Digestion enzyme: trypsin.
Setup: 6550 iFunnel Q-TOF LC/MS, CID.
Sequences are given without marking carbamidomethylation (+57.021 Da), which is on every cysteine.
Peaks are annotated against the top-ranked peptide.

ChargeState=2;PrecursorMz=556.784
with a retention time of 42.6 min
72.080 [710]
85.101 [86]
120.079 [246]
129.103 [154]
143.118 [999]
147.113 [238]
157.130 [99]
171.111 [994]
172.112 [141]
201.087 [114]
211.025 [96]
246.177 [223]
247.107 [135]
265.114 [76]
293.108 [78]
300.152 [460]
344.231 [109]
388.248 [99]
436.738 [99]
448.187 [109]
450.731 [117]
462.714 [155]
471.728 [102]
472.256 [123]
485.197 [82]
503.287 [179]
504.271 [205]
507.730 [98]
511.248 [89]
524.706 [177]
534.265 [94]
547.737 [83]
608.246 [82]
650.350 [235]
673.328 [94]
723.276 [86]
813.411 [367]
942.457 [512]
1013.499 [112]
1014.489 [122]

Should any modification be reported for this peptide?
No reportable modification.

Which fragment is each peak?
m/z 147.113: y1 +K
m/z 246.177: y2 +V
m/z 388.248: y4 +AA
m/z 503.287: y5 +D
m/z 650.350: y6 +F
m/z 813.411: y7 +Y
m/z 942.457: y8 +E
m/z 471.728: y8++
m/z 1013.499: y9 +A
m/z 171.111: b2 +VA
m/z 300.152: b3 +E
m/z 129.103: y1-H2O
m/z 143.118: a2
m/z 201.087: int. AE
m/z 72.080: imm V
m/z 120.079: imm F

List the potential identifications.
VAEYFDAAVK, 0.99